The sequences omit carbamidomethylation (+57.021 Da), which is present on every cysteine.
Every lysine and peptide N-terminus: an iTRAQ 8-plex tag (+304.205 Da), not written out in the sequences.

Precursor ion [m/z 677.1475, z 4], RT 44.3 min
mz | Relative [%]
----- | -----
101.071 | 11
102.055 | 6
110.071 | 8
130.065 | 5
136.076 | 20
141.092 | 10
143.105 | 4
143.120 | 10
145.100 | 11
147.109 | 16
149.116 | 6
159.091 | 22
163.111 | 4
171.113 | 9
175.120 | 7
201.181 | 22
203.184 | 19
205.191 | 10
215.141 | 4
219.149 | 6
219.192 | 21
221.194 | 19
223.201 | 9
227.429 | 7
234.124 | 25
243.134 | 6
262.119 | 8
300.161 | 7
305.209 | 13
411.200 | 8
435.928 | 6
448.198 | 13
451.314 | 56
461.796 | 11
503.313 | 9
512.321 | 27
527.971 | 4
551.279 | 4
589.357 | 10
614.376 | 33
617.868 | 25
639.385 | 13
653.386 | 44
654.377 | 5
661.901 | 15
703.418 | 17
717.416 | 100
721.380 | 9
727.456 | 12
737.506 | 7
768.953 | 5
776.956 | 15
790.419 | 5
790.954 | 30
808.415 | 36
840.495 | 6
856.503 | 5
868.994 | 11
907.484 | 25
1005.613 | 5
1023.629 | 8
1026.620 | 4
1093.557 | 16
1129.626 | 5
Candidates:
1. KGQTPGGAQFVGLELYK, probability 99%
Modifications: only the fixed ones
Matched intensity: 49%
Bond coverage: 13 of 16
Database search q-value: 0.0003
From protein: Cullin-1 (CUL1, A0A452G4S8)
Protein positions: 74-90
Organism: Capra hircus
Measured neutral mass: 2704.561 Da
Residues the ladder does not order: G2-Q3, P5-G6, V11-G12
Labelled peaks: 451.314: y1, 614.376: y2, 727.456: y3, 856.503: y4, 737.506: b1, 461.796: b3++, 1023.629: b4, 512.321: b4++, 589.357: b6++, 617.868: b7++, 653.386: b8++, 717.416: b9++, 790.954: b10++, 868.994: b12++, 1005.613: b4-H2O, 503.313: b4-H2O++, 171.113: GL internal, 243.134: LE internal, 101.071: imm Q, 102.055: imm E, 136.076: imm Y, 305.209: cleaved tag

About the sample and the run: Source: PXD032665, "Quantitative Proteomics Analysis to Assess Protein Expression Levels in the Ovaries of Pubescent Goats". Species: Capra hircus. Sample details: strain: Anhui white goat; material: ovary; itraq mix: prepubertal and pubertal ovaries. Peptides were produced with trypsin as the protease. For these measurements the instrument was Q Exactive HF.